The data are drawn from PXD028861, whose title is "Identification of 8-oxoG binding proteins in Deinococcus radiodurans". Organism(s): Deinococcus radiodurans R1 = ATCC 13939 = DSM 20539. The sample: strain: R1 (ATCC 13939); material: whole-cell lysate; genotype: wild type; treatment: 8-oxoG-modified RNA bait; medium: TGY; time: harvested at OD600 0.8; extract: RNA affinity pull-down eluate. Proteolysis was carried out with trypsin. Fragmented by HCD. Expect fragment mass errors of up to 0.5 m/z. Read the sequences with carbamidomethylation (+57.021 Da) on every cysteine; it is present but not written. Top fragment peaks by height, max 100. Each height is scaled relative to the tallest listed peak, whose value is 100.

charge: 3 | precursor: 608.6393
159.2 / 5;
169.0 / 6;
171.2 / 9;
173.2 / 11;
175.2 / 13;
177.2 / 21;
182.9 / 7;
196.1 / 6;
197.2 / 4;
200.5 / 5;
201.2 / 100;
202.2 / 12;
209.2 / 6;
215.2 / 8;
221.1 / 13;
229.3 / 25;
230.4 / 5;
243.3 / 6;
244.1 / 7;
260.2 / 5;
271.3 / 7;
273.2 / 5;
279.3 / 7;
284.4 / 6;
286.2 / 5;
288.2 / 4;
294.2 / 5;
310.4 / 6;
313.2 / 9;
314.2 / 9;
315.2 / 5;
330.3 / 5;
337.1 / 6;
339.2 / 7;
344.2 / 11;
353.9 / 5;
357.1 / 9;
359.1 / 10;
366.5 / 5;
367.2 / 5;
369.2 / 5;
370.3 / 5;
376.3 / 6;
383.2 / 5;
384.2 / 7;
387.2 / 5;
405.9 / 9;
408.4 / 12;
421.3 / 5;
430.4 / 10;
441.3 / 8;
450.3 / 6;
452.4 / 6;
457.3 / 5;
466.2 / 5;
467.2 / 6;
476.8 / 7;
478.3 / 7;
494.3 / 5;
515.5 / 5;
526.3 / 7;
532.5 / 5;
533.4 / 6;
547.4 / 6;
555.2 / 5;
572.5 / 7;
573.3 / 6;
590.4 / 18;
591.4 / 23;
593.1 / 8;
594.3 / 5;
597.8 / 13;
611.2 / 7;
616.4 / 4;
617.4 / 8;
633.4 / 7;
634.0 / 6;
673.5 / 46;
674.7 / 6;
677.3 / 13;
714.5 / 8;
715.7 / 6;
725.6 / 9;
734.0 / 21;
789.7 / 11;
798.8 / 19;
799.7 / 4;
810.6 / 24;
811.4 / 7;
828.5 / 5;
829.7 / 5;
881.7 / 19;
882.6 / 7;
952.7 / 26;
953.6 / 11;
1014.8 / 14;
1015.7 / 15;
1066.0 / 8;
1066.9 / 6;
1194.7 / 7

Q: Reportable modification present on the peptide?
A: No reportable modification.

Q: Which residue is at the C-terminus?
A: Arginine, symbol R.

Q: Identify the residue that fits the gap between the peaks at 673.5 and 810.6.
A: They sit 137.1 apart, and that matches histidine (H) (residue mass 137.1).

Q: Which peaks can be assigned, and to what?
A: y(1) +R at 175.2 | y(4) +ALA at 430.4 | y(6) +GW at 673.5 | y(7) +H at 810.6 | y(7)^2 at 405.9 | y(8) +A at 881.7 | y(8)^2 at 441.3 | y(9) +A at 952.7 | y(11) +EL at 1194.7 | y(11)^2 at 597.8 | y(13)^2 +SA at 677.3 | y(15)^2 +EN at 798.8 | b(2) +DL at 229.3 | a(2) at 201.2 | a(3) at 330.3 | imm(W) at 159.2 | y(6)+i at 674.7 | y(8)+i at 882.6 | y(9)+i at 953.6

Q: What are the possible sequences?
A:
1. DLENSAELAAHGWALAR [99%]

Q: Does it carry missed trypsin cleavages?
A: There are none.